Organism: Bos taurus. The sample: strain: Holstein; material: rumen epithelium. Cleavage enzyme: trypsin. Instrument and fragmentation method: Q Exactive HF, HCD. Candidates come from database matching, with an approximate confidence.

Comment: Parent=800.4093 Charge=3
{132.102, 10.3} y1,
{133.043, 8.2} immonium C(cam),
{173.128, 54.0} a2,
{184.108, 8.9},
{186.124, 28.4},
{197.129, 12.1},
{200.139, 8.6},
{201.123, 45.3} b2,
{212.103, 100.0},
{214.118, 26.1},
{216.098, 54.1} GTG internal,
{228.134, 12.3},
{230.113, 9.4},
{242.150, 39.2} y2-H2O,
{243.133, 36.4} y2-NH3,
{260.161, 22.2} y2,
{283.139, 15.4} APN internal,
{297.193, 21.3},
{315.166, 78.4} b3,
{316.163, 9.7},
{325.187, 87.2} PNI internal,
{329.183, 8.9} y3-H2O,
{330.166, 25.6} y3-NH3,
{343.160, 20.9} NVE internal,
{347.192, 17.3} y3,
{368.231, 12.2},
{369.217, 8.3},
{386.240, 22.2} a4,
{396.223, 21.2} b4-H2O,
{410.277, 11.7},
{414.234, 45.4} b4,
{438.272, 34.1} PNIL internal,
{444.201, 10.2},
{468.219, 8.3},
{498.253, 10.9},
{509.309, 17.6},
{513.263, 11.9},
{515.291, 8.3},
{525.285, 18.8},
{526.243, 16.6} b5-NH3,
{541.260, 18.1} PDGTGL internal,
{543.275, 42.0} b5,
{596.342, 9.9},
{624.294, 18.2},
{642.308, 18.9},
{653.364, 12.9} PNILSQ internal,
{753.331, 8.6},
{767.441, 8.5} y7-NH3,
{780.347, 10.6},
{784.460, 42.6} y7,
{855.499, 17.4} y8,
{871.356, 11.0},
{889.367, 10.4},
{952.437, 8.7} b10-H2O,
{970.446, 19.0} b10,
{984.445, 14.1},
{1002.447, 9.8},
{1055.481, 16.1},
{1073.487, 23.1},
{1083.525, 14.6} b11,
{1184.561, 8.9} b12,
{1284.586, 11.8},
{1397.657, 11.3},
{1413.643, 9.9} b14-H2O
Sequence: SLNVEPDGTGLTC[Carbamidomethyl]SLAPNILSQL, confident, 99%
Modified residues: carbamidomethylation on C13
Elemental formula: C102H171N27O37S
Precursor error: +0.4 ppm
Observed mass: 2398.206 Da
Order not fixed by the main ion series: S1-L2, P6-G10, C13-L15, P17-L20